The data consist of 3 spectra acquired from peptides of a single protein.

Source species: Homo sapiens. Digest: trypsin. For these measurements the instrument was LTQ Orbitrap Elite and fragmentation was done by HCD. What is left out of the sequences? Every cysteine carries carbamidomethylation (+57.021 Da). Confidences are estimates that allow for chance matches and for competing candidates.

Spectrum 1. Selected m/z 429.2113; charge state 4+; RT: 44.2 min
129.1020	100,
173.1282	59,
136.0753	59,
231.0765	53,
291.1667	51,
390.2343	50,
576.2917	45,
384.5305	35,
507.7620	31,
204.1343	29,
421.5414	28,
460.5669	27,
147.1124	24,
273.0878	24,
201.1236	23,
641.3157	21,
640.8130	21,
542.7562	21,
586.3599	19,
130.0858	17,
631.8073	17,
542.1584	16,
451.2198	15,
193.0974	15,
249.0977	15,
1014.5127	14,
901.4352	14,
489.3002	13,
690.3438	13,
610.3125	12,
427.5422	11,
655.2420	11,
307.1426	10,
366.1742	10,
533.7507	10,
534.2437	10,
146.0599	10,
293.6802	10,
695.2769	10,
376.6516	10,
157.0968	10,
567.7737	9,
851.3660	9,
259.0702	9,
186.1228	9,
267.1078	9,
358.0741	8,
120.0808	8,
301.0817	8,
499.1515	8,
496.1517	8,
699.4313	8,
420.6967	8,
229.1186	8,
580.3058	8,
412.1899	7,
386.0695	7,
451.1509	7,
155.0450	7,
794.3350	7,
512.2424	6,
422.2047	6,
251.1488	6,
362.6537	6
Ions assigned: y1+ +K 147.1124 | y2+ +C 307.1426 | y6+ 901.4352 | y6++ 451.2198 | y7+ +L 1014.5127 | y7++ 507.7620 | y8++ +H 576.2917 | y8+++ 384.5305 | y9++ +E 640.8130 | y9+++ 427.5422 | y10++ +V 690.3438 | y10+++ 460.5669 | y1-H2O+ 129.1020 | y1-NH3+ 130.0858 | y8-NH3++ 567.7737 | b2-NH3+ 155.0450 | int(VEH) 366.1742 | imm F 120.0808 | imm Y 136.0753 | y9++ isotope 641.3157
Possible identities:
- NGYVEHLFRYQCK [firm]

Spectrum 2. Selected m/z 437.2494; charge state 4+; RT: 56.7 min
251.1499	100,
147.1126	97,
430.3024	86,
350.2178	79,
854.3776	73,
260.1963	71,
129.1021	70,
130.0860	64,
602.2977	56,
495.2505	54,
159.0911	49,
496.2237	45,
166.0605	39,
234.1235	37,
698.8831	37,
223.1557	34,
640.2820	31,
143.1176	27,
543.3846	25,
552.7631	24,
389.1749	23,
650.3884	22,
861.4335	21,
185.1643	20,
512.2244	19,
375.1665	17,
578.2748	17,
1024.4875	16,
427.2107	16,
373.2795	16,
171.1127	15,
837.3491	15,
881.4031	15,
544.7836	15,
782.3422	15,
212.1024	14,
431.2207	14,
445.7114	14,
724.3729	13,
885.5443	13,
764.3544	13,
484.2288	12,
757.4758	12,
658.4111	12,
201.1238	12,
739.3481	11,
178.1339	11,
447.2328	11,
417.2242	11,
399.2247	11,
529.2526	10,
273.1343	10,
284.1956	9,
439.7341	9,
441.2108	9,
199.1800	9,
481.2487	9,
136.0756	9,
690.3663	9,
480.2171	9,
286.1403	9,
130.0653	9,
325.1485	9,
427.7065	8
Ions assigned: y1+ +K 147.1126 | y2+ +I 260.1963 | y3+ +L 373.2795 | y4+ +G 430.3024 | y5+ +I 543.3846 | y6+ +D 658.4111 | y7+ +V 757.4758 | y8+ +Q 885.5443 | y12++ 698.8831 | b3+ +VLH 350.2178 | b6+ +PNY 724.3729 | b7+ +H 861.4335 | b7++ 431.2207 | b8++ +Q 495.2505 | b9++ +V 544.7836 | b10++ +D 602.2977 | y1-H2O+ 129.1021 | y1-NH3+ 130.0860 | y12-NH3++ 690.3663 | a2+ 185.1643 | int(IG-CO) 143.1176 | int(IG) 171.1127 | int(PN) 212.1024 | int(LH-CO) 223.1557 | int(LH) 251.1499 | int(IGL) 284.1956 | int(DIG) 286.1403 | int(PNY) 375.1665 | int(DIGL) 399.2247 | int(HQVD) 480.2171 | int(HPNY) 512.2244 | int(PNYHQ) 640.2820 | int(PNYHQV) 739.3481 | imm Y 136.0756
Possible identities:
- VLHPNYHQVDIGLIK [firm]

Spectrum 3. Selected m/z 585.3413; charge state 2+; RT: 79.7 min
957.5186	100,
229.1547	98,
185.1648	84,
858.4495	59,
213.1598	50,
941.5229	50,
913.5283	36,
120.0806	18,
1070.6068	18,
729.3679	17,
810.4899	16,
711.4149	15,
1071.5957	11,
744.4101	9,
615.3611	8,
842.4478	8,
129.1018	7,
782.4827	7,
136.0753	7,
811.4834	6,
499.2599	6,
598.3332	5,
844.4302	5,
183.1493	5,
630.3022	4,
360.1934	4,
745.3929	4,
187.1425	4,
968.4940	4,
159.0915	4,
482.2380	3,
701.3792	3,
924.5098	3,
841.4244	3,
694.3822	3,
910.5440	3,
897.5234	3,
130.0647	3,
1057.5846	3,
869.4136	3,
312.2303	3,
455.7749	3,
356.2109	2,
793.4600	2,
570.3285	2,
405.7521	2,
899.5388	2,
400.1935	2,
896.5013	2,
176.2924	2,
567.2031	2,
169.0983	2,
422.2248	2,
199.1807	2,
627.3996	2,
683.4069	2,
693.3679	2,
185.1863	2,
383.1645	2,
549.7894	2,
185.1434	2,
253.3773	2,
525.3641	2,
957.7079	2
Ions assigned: y2+ +PI 229.1547 | y3+ +M 360.1934 | y5+ +RV 615.3611 | y6+ +E 744.4101 | y7+ +N 858.4495 | y8+ +V 957.5186 | y9+ +L 1070.6068 | b2+ +VL 213.1598 | b3+ +V 312.2303 | b6+ +NER 711.4149 | b6++ 356.2109 | b7+ +V 810.4899 | b7++ 405.7521 | b8+ +M 941.5229 | y5-NH3+ 598.3332 | y7-NH3+ 841.4244 | b6-NH3+ 694.3822 | b7-NH3+ 793.4600 | b8-NH3+ 924.5098 | a2+ 185.1648 | a7+ 782.4827 | a8+ 913.5283 | int(NER) 400.1935 | int(VNER) 499.2599
Possible identities:
- VLVNERVMPI [firm]

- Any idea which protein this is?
  Haptoglobin-related protein (HPR, P00739).

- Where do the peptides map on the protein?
  NGYVEHLFRYQCK (42-54), VLHPNYHQVDIGLIK (179-193), VLVNERVMPI (198-207).

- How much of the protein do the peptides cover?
  Covered residues: 38/348 (11%).